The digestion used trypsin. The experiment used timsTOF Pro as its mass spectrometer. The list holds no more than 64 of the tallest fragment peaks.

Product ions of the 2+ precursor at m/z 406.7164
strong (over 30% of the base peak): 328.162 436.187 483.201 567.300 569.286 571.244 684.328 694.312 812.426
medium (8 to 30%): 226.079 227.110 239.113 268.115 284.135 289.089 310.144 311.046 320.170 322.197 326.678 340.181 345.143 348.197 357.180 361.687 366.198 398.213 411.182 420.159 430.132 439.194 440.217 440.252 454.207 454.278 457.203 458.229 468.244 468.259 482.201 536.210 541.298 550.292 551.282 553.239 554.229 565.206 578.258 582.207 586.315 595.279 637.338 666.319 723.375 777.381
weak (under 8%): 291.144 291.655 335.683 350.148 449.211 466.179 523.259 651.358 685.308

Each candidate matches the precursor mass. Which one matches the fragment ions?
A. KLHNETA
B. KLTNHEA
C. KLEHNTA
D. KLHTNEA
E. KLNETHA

Option E. b and y ions that find a matching peak: 3 for A, 3 for B, 3 for C, 3 for D and 7 for E.

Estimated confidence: high
Interpreted peaks: 684.328 -> y6, 571.244 -> y5, 328.162 -> y3, 812.426 -> precursor, 569.286 -> b5-NH3, 227.110 -> y2, 457.203 -> y4, 439.194 -> y4-H2O, 666.319 -> y6-H2O, 468.244 -> b4-NH3, 723.375 -> b6, 586.315 -> b5, 553.239 -> y5-H2O